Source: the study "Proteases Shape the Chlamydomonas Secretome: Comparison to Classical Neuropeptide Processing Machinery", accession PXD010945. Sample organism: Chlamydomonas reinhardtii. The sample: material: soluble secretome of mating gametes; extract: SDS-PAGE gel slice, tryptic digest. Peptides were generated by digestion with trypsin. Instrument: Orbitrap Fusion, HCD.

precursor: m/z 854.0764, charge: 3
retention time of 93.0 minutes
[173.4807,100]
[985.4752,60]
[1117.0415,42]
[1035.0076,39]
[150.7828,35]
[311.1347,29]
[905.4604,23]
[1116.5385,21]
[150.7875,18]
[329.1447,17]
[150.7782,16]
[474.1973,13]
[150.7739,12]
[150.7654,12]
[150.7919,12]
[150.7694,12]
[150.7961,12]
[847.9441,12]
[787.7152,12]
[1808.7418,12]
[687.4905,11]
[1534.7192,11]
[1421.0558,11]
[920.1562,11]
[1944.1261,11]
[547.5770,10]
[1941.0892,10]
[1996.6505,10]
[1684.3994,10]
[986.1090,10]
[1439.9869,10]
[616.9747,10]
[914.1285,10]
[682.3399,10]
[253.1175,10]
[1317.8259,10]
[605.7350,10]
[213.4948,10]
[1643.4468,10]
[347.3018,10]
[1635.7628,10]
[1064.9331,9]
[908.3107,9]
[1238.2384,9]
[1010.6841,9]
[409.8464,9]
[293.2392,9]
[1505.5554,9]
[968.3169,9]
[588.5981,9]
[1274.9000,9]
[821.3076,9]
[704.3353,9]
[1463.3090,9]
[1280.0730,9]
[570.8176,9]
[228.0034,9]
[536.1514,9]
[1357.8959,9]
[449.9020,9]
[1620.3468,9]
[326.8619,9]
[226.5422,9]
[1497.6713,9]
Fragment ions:
847.9441: y14(2+)
905.4604: y15(2+)
985.4752: y16(2+)
1035.0076: y17(2+)
1116.5385: y18(2+)
329.1447: b3
1497.6713: b13
311.1347: b3-H2O
474.1973: b4-H2O
1117.0415: y18(2+) M+1
Best hit: EAQYVC(+57.02)DYILQGGNREEFLQK
Certainty: 90%
Other contenders: -
Calculated monoisotopic mass: 2559.2064 Da | Intensity explained: 28% | Bond coverage: 6 of 20 | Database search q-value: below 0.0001 | Organism: Chlamydomonas reinhardtii